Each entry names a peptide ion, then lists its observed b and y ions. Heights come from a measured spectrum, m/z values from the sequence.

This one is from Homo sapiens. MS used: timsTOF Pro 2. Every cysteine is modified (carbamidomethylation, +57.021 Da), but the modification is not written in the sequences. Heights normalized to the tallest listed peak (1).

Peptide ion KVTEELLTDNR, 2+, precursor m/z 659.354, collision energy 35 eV
505.237 , 1.00 <y4>
329.218 , 0.91 <b3>
618.321 , 0.89 <y5>
860.447 , 0.89 <y7>
289.162 , 0.69 <y2>
700.388 , 0.56 <b6>
1189.606 , 0.51 <y10>
989.490 , 0.40 <y8>
1090.537 , 0.35 <y9>
731.405 , 0.31 <y6>
1029.546 , 0.25 <b9>
1143.589 , 0.20 <b10>

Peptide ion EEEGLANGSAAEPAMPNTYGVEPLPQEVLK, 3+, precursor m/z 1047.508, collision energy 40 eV
260.197 , 1.00 <y2>
1029.448 , 0.79 <b11>
923.556 , 0.75 <y8>
1158.491 , 0.67 <b12>
629.278 , 0.64 <b6>
1208.688 , 0.63 <y11>
992.016 , 0.63 <y18^2>
1127.575 , 0.62 <y21^2>
713.419 , 0.59 <y6>
887.374 , 0.49 <b9>
842.451 , 0.48 <y15^2>
1052.599 , 0.39 <y9>
1326.581 , 0.37 <b14>
488.308 , 0.35 <y4>
558.241 , 0.33 <b5>
1457.621 , 0.31 <b15>
1151.667 , 0.24 <y10>
1371.752 , 0.06 <y12>

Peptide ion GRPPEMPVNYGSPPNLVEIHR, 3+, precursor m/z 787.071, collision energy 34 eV
599.787 , 1.00 <b11^2>
643.303 , 0.71 <b12^2>
668.318 , 0.67 <b6>
571.277 , 0.54 <b10^2>
1141.546 , 0.36 <b10>
653.373 , 0.32 <y5>
1161.637 , 0.31 <y10>
977.553 , 0.19 <y8>
537.806 , 0.05 <y9^2>

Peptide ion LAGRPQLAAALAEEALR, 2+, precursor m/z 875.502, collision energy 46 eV
398.251 , 1.00 <b4>
1262.722 , 0.81 <b13>
488.283 , 0.71 <y4>
943.521 , 0.70 <y9>
1127.642 , 0.56 <y11>
949.558 , 0.45 <b10>
1062.642 , 0.43 <b11>
1352.753 , 0.08 <y13>

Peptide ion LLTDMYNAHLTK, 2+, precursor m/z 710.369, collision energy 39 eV
443.250 , 1.00 <b4>
1059.493 , 0.87 <b9>
683.383 , 0.81 <y6>
248.160 , 0.78 <y2>
498.303 , 0.73 <y4>
1193.562 , 0.72 <y10>
361.245 , 0.61 <y3>
977.487 , 0.58 <y8>
846.447 , 0.42 <y7>
569.341 , 0.41 <y5>
1092.514 , 0.19 <y9>

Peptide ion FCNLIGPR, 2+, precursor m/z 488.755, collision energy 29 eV
329.193 , 1.00 <y3>
308.106 , 0.77 <b2>
829.435 , 0.64 <y7>
442.277 , 0.57 <y4>
535.233 , 0.50 <b4>
669.404 , 0.43 <y6>
555.361 , 0.42 <y5>

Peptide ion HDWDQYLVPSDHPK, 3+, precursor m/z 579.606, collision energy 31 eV
682.258 , 1.00 <b5>
680.336 , 0.76 <y6>
779.405 , 0.73 <y7>
583.283 , 0.66 <y5>
958.405 , 0.63 <b7>
529.241 , 0.56 <b8^2>
892.489 , 0.55 <y8>
554.199 , 0.43 <b4>
845.321 , 0.20 <b6>

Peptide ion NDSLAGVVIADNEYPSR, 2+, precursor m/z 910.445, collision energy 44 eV
501.230 , 1.00 <b5>
756.389 , 0.97 <b8>
880.380 , 0.66 <y7>
765.353 , 0.46 <y6>
359.204 , 0.38 <y3>
1298.622 , 0.37 <b13>
430.193 , 0.36 <b4>
951.417 , 0.32 <y8>
1319.659 , 0.30 <y12>
657.320 , 0.29 <b7>
1064.501 , 0.25 <y9>
1163.569 , 0.23 <y10>
558.252 , 0.20 <b6>
869.473 , 0.20 <b9>
1262.638 , 0.19 <y11>
522.267 , 0.15 <y4>
1390.696 , 0.03 <y13>

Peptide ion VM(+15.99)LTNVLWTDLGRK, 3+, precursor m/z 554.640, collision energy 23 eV
651.862 , 1.00 <y11^2>
781.922 , 0.51 <y13^2>
601.338 , 0.50 <y10^2>
708.404 , 0.35 <y12^2>
360.235 , 0.26 <y3>
1302.716 , 0.20 <y11>
1302.676 , 0.17 <b11>

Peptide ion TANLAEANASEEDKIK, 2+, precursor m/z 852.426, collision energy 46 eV
388.292 , 1.00 <y3>
287.135 , 0.78 <b3>
1304.633 , 0.73 <y12>
856.416 , 0.69 <b9>
400.219 , 0.62 <b4>
1233.596 , 0.62 <y11>
503.319 , 0.51 <y4>
1033.516 , 0.50 <y9>
1104.553 , 0.47 <y10>
671.336 , 0.34 <b7>
600.299 , 0.32 <b6>
848.436 , 0.26 <y7>
919.473 , 0.25 <y8>
632.361 , 0.13 <y5>

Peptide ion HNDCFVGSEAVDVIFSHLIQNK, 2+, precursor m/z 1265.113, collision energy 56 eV
674.235 , 1.00 <b5>
1198.694 , 0.71 <y10>
1216.505 , 0.67 <b11>
1099.626 , 0.62 <y9>
1699.901 , 0.43 <y15>

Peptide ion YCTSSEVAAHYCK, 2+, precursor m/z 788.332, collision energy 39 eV
425.149 , 1.00 <b3>
599.213 , 0.93 <b5>
1064.483 , 0.57 <y9>
749.340 , 0.56 <y6>
827.324 , 0.53 <b7>
977.451 , 0.52 <y8>
1151.515 , 0.46 <y10>
1269.521 , 0.45 <b11>
307.143 , 0.44 <y2>
1252.563 , 0.42 <y11>
324.101 , 0.40 <b2>
848.408 , 0.39 <y7>
607.266 , 0.38 <y4>
1106.457 , 0.37 <b10>
1412.593 , 0.36 <y12>
470.207 , 0.35 <y3>
678.303 , 0.31 <y5>
728.256 , 0.25 <b6>